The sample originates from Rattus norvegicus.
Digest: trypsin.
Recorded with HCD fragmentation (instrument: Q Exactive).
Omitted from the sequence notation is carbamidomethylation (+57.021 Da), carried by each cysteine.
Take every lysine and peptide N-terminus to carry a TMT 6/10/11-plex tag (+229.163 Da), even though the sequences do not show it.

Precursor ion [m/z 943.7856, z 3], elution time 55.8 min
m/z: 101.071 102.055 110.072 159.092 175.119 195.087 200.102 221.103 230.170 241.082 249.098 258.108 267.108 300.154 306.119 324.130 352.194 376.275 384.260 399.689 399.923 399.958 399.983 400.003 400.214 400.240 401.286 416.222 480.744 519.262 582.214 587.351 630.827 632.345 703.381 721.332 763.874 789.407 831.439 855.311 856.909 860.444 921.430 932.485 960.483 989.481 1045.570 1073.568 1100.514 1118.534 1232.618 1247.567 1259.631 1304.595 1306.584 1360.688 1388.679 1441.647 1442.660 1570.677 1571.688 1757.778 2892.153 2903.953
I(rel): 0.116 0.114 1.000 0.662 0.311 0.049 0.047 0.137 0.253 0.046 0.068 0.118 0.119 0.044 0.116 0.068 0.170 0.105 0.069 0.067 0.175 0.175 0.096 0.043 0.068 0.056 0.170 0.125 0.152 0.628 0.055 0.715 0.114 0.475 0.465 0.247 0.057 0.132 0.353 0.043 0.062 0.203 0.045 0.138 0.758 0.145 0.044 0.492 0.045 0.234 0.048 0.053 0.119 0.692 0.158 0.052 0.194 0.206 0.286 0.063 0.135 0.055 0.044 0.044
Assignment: SSDIAQELWEHGEEEASN[+0.9840]GELLR (98%)
Modified residues: deamidation on N18; Formula: C117[13C]4H186N31[15N]O46; Intensity explained: 82%; Cleavages seen: 17 of 22; Precursor neutral mass: 2828.335 Da
Peak labels: 101.071: Q immonium, 102.055: E immonium, 110.072: H immonium, 159.092: W immonium, 175.119: y1, 195.087: int(HG), 200.102: int(AQ), 230.170: whole tag, 249.098: int(EH-H2O), 258.108: int(QE), 267.108: int(EH), 300.154: int(DIA), 306.119: int(EHG-H2O), 324.130: int(EHG), 384.260: y3-NH3, 401.286: y3, 519.262: b3, 587.351: y5, 632.345: b4, 703.381: b5, 721.332: y13++, 789.407: y7, 831.439: b6, 860.444: y8, 932.485: a7, 960.483: b7, 989.481: y9, 1045.570: a8, 1073.568: b8, 1100.514: y10-H2O, 1118.534: y10, 1247.567: y11, 1259.631: b9, 1304.595: y12, 1360.688: a10, 1388.679: b10, 1441.647: y13, 1442.660: y13 iso1, 1570.677: y14